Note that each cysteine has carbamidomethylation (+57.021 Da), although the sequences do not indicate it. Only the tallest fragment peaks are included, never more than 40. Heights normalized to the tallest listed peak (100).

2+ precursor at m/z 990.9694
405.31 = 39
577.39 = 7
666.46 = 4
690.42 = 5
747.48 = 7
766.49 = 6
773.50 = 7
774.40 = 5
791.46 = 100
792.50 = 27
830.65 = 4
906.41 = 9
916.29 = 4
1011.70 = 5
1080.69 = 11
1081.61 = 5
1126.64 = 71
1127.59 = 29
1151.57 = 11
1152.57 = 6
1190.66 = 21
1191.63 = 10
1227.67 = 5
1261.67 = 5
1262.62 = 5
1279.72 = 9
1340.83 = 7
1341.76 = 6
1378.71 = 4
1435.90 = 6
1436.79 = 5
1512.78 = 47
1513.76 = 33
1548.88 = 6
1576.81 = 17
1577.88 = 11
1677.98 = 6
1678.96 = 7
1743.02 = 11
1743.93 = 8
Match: M[Oxidation]RELGVQASSDTIGDTER, probability 99%
Molecular formula: C78H133N25O33S
Calculated monoisotopic mass: 1979.9218 Da
Intensity explained: 54%
Cleavages seen: 10 of 17
Neutral mass: 1979.924 Da
Residues the ladder does not order: M1-L4, G14-D15, T16-R18
Fragment matches:
577.39 → y5
690.42 → y6
791.46 → y7
906.41 → y8
1080.69 → y10
1151.57 → y11
1279.72 → y12
1378.71 → y13
1435.90 → y14
1190.66 → b11
1576.81 → b15
773.50 → y7-H2O
1261.67 → y12-H2O
1262.62 → y12-NH3
405.31 → y3 or a3
792.50 → y7 M+1
1081.61 → y10 M+1
1152.57 → y11 M+1
1191.63 → b11 M+1
1436.79 → y14 M+1
1577.88 → b15 M+1

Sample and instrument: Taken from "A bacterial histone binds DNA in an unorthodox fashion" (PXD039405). The sample: organism: Bdellovibrio bacteriovorus; material: cells; extract: sucrose gradient top fraction (soluble cytosolic proteins); method: LTQ Orbitrap Velos, CID, 120 min stepped gradient. Cleaved with trypsin. MS/MS fragmentation: CID. Fragment masses are of low resolution, good to about 0.5 m/z.